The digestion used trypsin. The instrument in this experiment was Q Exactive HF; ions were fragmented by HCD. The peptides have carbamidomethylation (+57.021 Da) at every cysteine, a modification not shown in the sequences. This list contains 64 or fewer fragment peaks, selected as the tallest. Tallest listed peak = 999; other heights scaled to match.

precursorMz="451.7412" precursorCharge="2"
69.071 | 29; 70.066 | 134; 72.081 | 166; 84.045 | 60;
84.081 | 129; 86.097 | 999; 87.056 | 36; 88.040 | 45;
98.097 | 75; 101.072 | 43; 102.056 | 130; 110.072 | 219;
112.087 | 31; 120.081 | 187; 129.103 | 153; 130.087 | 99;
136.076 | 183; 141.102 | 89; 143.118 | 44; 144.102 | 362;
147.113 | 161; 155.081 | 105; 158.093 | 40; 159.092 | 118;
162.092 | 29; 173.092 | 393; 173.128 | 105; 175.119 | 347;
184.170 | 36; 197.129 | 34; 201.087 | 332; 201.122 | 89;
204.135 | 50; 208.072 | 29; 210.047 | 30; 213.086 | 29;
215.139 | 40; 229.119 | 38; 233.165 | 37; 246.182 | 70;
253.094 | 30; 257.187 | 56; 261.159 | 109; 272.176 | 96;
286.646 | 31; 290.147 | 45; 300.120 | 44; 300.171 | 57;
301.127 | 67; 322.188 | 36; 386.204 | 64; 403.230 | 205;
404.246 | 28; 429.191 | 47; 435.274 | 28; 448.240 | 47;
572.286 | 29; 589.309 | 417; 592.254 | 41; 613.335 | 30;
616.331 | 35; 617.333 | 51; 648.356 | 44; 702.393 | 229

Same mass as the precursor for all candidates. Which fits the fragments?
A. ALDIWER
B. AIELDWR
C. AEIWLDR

AEIWLDR, candidate C.

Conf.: confident
Peak labels:
m/z 84.045: E-H2O immonium
m/z 86.097: L/I immonium
m/z 88.040: D immonium
m/z 102.056: E immonium
m/z 112.087: R-NH3 immonium
m/z 158.093: y1-NH3
m/z 159.092: W immonium
m/z 173.092: a2
m/z 175.119: y1
m/z 201.087: b2
m/z 201.122: int(LD-CO)
m/z 229.119: int(LD)
m/z 272.176: int(IW-CO)
m/z 286.646: y4-NH3^2
m/z 290.147: y2
m/z 300.171: int(IW)
m/z 386.204: y3-NH3
m/z 403.230: y3
m/z 572.286: y4-NH3
m/z 589.309: y4
m/z 613.335: b5
m/z 702.393: y5